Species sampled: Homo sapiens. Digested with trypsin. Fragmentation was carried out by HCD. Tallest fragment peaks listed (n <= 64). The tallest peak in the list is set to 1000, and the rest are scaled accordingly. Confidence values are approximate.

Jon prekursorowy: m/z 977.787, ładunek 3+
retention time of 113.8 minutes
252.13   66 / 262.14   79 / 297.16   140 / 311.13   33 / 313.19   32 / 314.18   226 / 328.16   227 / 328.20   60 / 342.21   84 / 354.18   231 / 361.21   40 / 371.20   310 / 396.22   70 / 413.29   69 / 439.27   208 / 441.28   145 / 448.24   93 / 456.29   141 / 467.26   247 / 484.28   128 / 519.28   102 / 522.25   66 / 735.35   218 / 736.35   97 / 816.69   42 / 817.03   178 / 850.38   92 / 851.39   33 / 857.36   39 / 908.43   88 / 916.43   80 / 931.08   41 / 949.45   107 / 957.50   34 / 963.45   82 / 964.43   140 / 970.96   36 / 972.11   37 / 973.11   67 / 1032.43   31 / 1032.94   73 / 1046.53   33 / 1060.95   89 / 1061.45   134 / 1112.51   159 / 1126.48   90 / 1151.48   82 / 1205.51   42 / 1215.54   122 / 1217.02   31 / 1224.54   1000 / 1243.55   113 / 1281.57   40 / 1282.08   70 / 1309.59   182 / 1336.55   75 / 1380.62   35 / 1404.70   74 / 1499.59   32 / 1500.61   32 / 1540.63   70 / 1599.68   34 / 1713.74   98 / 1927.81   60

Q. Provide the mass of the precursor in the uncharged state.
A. 2930.339 Da, obtained as 3 × (m/z − 1.00728).

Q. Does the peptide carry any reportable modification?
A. Yes, modified as follows: carbamylation on the N-terminus and carbamidomethylation on C15.

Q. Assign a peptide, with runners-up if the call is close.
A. [Carbamyl]-AAKGIPVMGHSEGIC[Carbamidomethyl]HMYVDSEASVDK
Match probability: 0.99

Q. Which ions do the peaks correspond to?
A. y22²⁺ at 1224.54, b4 at 371.20, b5-NH3 at 467.26, b4-NH3 at 354.18, b3 at 314.18, y7 at 735.35, y24²⁺ at 1309.59, y10 at 1112.51, a5 at 456.29, b3-NH3 at 297.16, y19²⁺+i at 1061.45, b5 at 484.28, y22-H2O²⁺ at 1215.54, y11 at 1243.55, y9 at 949.45, y5 at 519.28, y4 at 448.24, y8 at 850.38, y20²⁺ at 1126.48, y19²⁺ at 1060.95, y2 at 262.14, y18²⁺+i at 1032.94, y13 at 1540.63, int. PVMGH at 522.25, y3 at 361.21, precursor-NH3³⁺ at 972.11, y12 at 1380.62, y18²⁺ at 1032.43

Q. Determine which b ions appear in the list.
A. b3, b4 and b5.